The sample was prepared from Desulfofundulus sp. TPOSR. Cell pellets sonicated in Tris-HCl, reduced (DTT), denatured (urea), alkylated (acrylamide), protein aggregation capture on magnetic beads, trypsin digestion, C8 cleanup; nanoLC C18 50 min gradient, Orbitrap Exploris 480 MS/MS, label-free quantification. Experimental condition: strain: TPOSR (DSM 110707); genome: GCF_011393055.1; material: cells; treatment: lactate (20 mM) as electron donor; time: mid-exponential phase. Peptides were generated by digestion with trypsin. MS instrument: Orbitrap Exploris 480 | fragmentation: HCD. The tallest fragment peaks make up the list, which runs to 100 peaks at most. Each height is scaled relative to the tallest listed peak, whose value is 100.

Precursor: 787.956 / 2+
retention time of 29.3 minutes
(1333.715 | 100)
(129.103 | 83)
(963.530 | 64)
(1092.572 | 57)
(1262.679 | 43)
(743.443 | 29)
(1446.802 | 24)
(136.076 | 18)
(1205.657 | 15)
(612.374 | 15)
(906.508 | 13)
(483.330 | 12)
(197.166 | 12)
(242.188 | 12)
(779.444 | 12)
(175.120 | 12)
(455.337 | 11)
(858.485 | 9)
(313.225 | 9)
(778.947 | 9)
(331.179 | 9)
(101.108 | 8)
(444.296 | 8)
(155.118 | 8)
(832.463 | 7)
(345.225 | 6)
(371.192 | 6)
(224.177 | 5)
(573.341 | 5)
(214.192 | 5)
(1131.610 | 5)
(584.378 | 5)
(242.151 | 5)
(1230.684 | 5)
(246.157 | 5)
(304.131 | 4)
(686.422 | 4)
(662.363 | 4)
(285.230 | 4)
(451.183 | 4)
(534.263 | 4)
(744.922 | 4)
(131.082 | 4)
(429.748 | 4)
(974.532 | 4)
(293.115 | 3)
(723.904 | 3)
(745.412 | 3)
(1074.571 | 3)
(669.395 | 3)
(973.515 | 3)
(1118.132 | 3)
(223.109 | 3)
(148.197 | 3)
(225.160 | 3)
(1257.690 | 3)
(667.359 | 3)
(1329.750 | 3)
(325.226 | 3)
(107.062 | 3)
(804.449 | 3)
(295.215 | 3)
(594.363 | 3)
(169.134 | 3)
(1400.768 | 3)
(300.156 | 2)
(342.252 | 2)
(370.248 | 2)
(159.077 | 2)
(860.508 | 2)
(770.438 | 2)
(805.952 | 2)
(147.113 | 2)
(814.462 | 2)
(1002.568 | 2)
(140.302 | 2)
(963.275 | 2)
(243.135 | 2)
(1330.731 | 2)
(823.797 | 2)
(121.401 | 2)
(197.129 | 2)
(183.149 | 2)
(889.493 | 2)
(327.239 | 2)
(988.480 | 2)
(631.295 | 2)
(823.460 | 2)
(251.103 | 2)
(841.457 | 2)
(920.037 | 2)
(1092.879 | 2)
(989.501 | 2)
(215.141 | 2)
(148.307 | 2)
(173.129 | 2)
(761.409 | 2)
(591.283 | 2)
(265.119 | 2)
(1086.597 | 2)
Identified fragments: y1 +R at 175.120, y2 +A at 246.157, y3 +V at 345.225, y4 +V at 444.296, y5 +E at 573.341, y6 +L at 686.422, y7 +G at 743.443, y8 +Y at 906.508, y9 +G at 963.530, y10 +E at 1092.572, y11 +L at 1205.657, y12 +G at 1262.679, y13 +A at 1333.715, y13 2+ at 667.359, y14 +I at 1446.802, y14 2+ at 723.904, b2 +KI at 242.188, b3 +A at 313.225, b4 +G at 370.248, b5 +L at 483.330, b6 +E at 612.374, b7 +G at 669.395, b8 +Y at 832.463, b10 +GL at 1002.568, b11 +E at 1131.610, b12 +V at 1230.684, b13 +V at 1329.750, y10-H2O at 1074.571, b2-H2O at 224.177, b2-NH3 at 225.160, b3-H2O at 295.215, b6-H2O at 594.363, a1 at 101.108, a2 at 214.192, a3 at 285.230, a4 at 342.252, a5 at 455.337, a6 at 584.378, precursor-H2O 2+ at 778.947, precursor-NH3 2+ at 779.444, int(LE-CO) at 215.141, int(IAG) at 242.151, int(LE) at 243.135, int(GLE) at 300.156, int(AGLE) at 371.192, imm(Y) at 136.076
Candidate: KIAGLEGYGLEVVAR, 0.99
PTMs: none
Intensity explained: 70%
Bonds covered: 14 of 14
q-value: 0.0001
Source protein: Riboflavin biosynthesis protein RibBA (ribBA, A0A1M6KFX9)
Measured neutral mass: 1573.897 Da
Residues the ladder does not order: none